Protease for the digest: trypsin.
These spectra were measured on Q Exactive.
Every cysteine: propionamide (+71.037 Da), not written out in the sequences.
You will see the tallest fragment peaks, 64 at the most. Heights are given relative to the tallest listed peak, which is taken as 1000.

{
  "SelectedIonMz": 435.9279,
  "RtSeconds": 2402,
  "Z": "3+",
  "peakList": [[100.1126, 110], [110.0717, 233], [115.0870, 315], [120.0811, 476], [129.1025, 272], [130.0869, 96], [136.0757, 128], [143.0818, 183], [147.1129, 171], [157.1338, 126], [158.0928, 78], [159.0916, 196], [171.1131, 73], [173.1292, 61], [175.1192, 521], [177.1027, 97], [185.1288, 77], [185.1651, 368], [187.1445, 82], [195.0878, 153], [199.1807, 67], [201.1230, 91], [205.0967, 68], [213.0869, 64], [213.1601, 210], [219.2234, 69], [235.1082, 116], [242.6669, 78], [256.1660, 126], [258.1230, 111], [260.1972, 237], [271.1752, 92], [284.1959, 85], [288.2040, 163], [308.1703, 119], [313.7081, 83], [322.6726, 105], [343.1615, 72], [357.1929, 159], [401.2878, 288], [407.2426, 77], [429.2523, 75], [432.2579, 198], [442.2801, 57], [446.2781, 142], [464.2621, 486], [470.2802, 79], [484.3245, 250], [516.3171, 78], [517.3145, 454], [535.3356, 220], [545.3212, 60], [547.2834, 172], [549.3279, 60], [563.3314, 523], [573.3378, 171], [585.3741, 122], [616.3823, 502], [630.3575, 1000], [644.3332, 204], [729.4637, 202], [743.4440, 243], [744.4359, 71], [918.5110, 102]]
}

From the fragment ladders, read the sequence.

For precursor m/z 435.9279 and charge 3+: neutral mass 1304.762 Da.

y ions, from the C-terminus, starting at water plus a proton (19.018):
y1 175.1192: +156.1014 = R
y2 288.2040: +113.0848 = L/I
y3 401.2878: +113.0838 = L/I
y4 516.3171: +115.0293 = D
y5 573.3378: +57.0207 = G
y6 630.3575: +57.0197 = G
y7 743.4440: +113.0865 = L/I
From the final y ion to the full peptide (MH+): 562.33 = a gap of unknown composition

b ions read from the N-terminal end; the starting point is a proton (1.007):
b2 195.0878: +194.0805 = a gap consistent with G + H
b3 308.1703: +113.0825 = L/I
b4 407.2426: +99.0723 = V
b5 464.2621: +57.0195 = G
b6 563.3314: +99.0693 = V

Reading, N- to C-terminus: [194.0805]LVGVLGGDLLR (unresolved stretches are given as masses). L stands for leucine or isoleucine, which have the same mass.

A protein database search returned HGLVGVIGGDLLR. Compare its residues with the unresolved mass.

- HG: calculated 194.080, observed 194.0805
Total: 1304.756 Da calculated, 1304.762 Da from the precursor.

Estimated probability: 0.99
Fragment assignments: 630.3575 is y6+, 563.3314 is b6+, 175.1192 is y1+, 464.2621 is b5+, 401.2878 is y3+, 743.4440 is y7+, 110.0717 is immonium H, 535.3356 is a6+, 573.3378 is y5+, 288.2040 is y2+, 195.0878 is b2+, 256.1660 is internal VGV, 308.1703 is b3+, 271.1752 is y2-NH3+, 516.3171 is y4+, 158.0928 is y1-NH3+, 407.2426 is b4+, 343.1615 is internal IGGD, 545.3212 is b6-H2O+